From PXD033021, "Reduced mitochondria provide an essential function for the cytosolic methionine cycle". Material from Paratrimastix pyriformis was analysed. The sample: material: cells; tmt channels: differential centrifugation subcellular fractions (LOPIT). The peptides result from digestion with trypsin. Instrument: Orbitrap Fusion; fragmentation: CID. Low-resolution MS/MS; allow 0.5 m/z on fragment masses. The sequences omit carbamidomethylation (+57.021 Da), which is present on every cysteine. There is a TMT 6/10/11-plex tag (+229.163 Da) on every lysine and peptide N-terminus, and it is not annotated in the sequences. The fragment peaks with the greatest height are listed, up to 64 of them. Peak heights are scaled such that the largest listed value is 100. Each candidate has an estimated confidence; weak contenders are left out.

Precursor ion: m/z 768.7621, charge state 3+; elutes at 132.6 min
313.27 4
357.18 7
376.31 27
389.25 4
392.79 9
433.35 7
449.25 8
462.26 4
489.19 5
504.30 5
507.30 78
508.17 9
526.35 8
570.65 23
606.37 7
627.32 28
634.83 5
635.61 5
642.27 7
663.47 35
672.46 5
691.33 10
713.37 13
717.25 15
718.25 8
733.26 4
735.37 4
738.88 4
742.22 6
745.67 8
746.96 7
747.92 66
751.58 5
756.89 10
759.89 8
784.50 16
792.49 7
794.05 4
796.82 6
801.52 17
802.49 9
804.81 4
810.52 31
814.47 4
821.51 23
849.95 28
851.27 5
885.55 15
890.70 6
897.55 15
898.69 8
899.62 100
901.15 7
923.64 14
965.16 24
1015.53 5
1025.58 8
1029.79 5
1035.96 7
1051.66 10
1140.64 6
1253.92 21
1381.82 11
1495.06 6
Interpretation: SPEVAALQDIQIM(ox)GVMK - 99%
Calculated mass: 2303.2635 Da
Backbone bonds with an ion: 12 of 16
Observed mass: 2303.264 Da
Residues the ladder does not order: S1-A5
Interpreted peaks: y_1 at 376.31, b_6++ at 392.79, y_6++ at 462.26, y_2 at 507.30, y_2 isotope at 508.17, b_9++ at 570.65, y_3 at 606.37, b_10++ at 627.32, y_4 at 663.47, b_11++ at 691.33, b_5 at 713.37, b_12++ at 747.92, b_6 at 784.50, y_5-H2O at 792.49, y_5 at 810.52, b_13++ at 821.51, b_14++ at 849.95, b_15-H2O++ at 890.70, b_7 at 897.55, b_7 isotope at 898.69, b_15++ at 899.62, y_6 at 923.64, b_16++ at 965.16, b_8 at 1025.58, y_7 at 1051.66, b_9 at 1140.64, b_11 at 1381.82